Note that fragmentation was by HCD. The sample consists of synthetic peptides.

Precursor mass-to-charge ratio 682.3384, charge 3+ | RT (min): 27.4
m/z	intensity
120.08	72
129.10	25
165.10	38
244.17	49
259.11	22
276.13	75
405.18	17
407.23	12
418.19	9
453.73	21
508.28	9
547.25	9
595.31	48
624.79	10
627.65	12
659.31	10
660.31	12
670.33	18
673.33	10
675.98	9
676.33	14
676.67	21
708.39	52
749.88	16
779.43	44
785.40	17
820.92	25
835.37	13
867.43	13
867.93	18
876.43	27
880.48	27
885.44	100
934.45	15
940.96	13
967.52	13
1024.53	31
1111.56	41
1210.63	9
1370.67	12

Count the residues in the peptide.
A total of 19 residues.

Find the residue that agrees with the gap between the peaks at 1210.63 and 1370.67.
The step is 160.04; cysteine (C) with carbamidomethylation has residue mass 160.03 and matches it.

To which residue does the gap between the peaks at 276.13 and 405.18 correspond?
The gap comes to 129.05. The residue that fits is glutamate (E), residue mass 129.04.

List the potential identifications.
FQEAAKC[Carbamidomethyl]VSGSTAISTYPK (99%)

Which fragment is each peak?
120.08 (immonium F) | 129.10 (y1-18) | 244.17 (y2) | 259.11 (b2-17) | 276.13 (b2) | 405.18 (b3) | 407.23 (y3) | 418.19 (b7^2) | 508.28 (y4) | 547.25 (b5) | 595.31 (y5) | 624.79 (b12-18^2) | 660.31 (b13-18^2) | 676.33 (parent-18^3) | 676.67 (parent-17^3) | 708.39 (y6) | 749.88 (y14^2) | 779.43 (y7) | 785.40 (y15^2) | 820.92 (y16^2) | 835.37 (b7) | 876.43 (y17-18^2) | 880.48 (y8) | 885.44 (y17^2) | 934.45 (b8) | 940.96 (b18-18^2) | 967.52 (y9) | 1024.53 (y10) | 1111.56 (y11) | 1210.63 (y12) | 1370.67 (y13)

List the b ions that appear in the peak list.
b2, b3, b5, b7 and b8.

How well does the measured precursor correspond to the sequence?
Error -0.1 ppm vs. calculated m/z 682.3385.

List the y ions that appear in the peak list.
y2, y3, y4, y5, y6, y7, y8, y9, y10, y11, y12, y13, y14, y15, y16 and y17.